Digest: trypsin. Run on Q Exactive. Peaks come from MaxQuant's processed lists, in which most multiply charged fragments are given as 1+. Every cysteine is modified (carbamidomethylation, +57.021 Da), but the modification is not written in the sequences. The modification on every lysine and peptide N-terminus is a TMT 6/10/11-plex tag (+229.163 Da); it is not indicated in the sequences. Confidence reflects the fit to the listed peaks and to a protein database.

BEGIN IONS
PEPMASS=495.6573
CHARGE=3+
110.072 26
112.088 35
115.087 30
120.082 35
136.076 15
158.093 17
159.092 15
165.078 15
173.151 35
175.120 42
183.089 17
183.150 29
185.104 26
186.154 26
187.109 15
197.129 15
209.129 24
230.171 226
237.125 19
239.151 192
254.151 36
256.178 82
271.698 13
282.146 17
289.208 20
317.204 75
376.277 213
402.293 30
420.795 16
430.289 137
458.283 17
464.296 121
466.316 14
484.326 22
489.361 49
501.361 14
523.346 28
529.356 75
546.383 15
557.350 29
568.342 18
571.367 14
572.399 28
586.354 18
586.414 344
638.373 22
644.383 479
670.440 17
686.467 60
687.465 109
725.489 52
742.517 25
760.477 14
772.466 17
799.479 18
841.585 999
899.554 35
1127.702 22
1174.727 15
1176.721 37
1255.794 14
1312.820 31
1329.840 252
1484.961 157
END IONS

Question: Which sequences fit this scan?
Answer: SLVDVRPIK (99%)

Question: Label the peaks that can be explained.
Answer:
imm(R-17)	112.088
whole tag	230.171
internal VR	256.178
a1	289.208
b1	317.204
y1	376.277
a2	402.293
b2	430.289
internal VRPI	466.316
y2	489.361
a3	501.361
b3	529.356
y3	586.414
b4	644.383
y4-17	725.489
y4	742.517
y5	841.585
b6	899.554
precursor	1484.961

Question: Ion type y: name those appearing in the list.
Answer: y1, y2, y3, y4 and y5.

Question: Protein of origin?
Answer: 30S ribosomal protein S1 (rpsA, Q0KDH6), residues 139 to 147.

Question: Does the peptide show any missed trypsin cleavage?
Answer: No, none.

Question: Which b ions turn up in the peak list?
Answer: b1, b2, b3, b4 and b6.